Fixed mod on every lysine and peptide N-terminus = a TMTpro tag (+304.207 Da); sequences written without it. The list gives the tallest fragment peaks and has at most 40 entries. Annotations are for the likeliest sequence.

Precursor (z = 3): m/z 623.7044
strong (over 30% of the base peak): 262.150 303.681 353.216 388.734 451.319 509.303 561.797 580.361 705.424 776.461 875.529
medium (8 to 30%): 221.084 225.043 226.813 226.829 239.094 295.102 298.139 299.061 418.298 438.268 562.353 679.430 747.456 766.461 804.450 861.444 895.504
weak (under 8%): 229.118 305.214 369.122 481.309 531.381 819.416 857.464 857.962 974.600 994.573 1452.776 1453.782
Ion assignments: 229.118 -> internal VE; 305.214 -> intact tag; 451.319 -> y1; 481.309 -> a2; 509.303 -> b2; 562.353 -> y2-18; 580.361 -> y2; 679.430 -> y3; 705.424 -> b4; 766.461 -> y4; 776.461 -> b5; 875.529 -> b6; 895.504 -> y5; 974.600 -> b7; 994.573 -> y6
First choice: GFPVAVVESVEK
Est. probability: 99%
Mods: only the fixed ones
Formula: C74[13C]14H143N15[15N]4O24
Theoretical neutral mass: 1868.0904 Da
Mass error: +0.5 ppm
Backbone bonds with an ion: 9 of 11
From protein: Cell shape-determining protein MreC (mreC, Q6MKE1)
Residues: 270-281
Protein's organism: Bdellovibrio bacteriovorus

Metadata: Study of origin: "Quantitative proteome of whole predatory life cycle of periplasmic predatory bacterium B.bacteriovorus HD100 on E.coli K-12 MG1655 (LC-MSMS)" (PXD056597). Species: Bdellovibrio bacteriovorus HD100. Conditions of this sample: strain: HD100 and K-12 MG1655; material: cell pellet; genotype: wild type; medium: Ca/HEPES buffer. Peptides were generated by digestion with trypsin. Measured on Orbitrap Fusion Lumos.